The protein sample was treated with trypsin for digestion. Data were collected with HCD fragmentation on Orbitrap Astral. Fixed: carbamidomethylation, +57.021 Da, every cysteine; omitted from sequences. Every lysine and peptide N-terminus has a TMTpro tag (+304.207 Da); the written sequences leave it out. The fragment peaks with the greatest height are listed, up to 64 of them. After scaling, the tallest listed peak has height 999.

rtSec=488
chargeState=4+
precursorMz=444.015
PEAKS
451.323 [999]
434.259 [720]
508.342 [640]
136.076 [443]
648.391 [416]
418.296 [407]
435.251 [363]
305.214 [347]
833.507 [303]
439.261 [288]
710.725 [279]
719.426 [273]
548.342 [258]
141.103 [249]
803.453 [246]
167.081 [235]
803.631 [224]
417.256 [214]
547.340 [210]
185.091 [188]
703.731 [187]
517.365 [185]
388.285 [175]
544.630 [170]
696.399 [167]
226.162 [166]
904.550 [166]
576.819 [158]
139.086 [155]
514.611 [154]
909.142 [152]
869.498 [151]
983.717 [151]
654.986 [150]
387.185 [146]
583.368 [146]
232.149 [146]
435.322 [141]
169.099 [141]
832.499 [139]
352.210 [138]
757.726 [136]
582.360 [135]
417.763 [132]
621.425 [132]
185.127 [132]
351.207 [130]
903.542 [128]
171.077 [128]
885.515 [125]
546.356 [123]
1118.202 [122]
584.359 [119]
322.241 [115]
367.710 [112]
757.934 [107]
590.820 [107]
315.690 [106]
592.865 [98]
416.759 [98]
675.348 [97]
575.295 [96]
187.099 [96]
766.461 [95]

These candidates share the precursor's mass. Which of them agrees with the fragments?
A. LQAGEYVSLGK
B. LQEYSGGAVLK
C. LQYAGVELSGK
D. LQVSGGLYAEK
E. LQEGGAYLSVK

Answer: A (LQAGEYVSLGK).

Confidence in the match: 0.99
Peak assignments: Imm-Y = 136.076 | y1^2 = 226.162 | tag ion = 305.214 | b1 = 418.296 | y1 = 451.323 | y2 = 508.342 | b2 = 546.356 | y3 = 621.425 | b5 = 803.453